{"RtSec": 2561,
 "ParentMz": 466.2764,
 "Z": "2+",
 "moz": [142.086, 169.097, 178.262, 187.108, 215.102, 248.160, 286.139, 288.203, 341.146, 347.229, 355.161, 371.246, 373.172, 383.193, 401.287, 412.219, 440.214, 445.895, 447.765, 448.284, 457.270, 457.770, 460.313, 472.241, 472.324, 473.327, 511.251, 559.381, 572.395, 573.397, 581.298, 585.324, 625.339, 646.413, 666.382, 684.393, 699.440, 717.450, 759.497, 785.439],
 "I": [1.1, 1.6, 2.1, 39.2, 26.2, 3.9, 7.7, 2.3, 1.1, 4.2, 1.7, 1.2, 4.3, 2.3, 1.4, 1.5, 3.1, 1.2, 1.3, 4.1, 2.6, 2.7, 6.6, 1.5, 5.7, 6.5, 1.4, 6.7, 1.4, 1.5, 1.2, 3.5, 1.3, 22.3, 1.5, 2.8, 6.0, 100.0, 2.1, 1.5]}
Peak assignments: 248.160 is y2 +TK, 347.229 is y3 +V, 460.313 is y4 +I, 559.381 is y5 +V, 646.413 is y6 +S, 717.450 is y7 +A, 215.102 is b2 +DV, 286.139 is b3 +A, 373.172 is b4 +S, 472.241 is b5 +V, 585.324 is b6 +I, 684.393 is b7 +V, 785.439 is b8 +T, 699.440 is y7-H2O, 355.161 is b4-H2O, 666.382 is b7-H2O, 187.108 is a2, 457.270 is parent-H2O++, 457.770 is parent-H2O++ isotope
Best match: DVASVIVTK (prob. 99%)
Chemical formula: C41H74N10O14; Backbone bonds with an ion: 7 of 8; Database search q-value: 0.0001; Protein match: Signal recognition particle subunit SRP54 (SRP54, P61011); Taxon: Homo sapiens; Precursor neutral mass: 930.538 Da; Residues whose order the peaks leave open: D1-V2

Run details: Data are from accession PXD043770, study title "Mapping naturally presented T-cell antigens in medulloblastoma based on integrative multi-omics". The biological material was derived from Homo sapiens. Recorded for this sample: material: brain tumor tissue; clinical group: medulloblastoma; extract: HLA class I immunoprecipitation (W6/32). Digestion: none; peptides measured without protease treatment. Acquisition details: instrument Orbitrap Fusion Lumos, fragmentation CID.